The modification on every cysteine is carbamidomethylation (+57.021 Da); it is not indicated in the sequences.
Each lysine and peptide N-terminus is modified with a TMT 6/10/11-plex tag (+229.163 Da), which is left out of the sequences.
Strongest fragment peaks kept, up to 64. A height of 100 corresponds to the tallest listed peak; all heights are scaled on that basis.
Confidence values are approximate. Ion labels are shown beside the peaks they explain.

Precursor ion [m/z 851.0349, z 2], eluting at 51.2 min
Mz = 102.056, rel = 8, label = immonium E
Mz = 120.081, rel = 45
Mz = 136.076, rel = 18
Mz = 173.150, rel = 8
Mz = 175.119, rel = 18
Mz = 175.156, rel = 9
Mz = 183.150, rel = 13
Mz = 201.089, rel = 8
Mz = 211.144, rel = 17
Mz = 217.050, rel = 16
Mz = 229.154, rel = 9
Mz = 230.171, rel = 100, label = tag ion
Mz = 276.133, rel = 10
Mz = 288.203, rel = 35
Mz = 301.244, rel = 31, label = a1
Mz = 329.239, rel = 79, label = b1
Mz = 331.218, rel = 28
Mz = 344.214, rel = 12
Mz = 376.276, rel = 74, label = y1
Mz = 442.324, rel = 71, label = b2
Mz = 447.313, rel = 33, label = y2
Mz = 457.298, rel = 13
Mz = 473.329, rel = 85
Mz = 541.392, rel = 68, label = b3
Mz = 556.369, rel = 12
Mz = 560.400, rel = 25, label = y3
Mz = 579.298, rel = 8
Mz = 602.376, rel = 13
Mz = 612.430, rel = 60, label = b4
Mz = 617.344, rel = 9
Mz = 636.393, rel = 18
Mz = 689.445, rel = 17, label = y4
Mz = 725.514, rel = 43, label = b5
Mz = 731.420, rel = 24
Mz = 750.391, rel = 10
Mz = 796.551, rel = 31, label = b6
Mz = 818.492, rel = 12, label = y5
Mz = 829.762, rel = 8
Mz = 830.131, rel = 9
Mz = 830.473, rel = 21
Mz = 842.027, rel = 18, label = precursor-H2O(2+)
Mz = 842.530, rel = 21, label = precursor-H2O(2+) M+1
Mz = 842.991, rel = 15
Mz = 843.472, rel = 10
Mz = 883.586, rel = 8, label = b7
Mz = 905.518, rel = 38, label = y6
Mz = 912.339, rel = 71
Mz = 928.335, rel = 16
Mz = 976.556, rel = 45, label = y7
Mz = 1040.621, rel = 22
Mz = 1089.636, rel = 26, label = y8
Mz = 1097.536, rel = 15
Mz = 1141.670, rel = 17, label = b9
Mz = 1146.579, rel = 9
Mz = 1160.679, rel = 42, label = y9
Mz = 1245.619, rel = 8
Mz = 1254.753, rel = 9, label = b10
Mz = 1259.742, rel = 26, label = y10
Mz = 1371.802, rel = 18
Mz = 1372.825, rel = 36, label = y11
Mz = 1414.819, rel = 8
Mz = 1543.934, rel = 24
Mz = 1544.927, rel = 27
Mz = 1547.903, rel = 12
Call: VLVALASEELAK (high)
Mods: only the fixed ones
Elemental formula: C72[13C]8H139N15[15N]2O22
Calculated mass: 1700.0490 Da
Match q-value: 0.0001
Order not shown by the fragments: none

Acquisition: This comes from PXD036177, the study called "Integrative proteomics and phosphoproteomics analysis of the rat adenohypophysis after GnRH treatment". Source organism: Rattus norvegicus. The sample: material: adenohypophysis; multiplexed conditions: negative control and GnRH (gonadorelin) treated. The peptides come from proteins digested with trypsin. How were the spectra acquired? On Q Exactive HF, using HCD.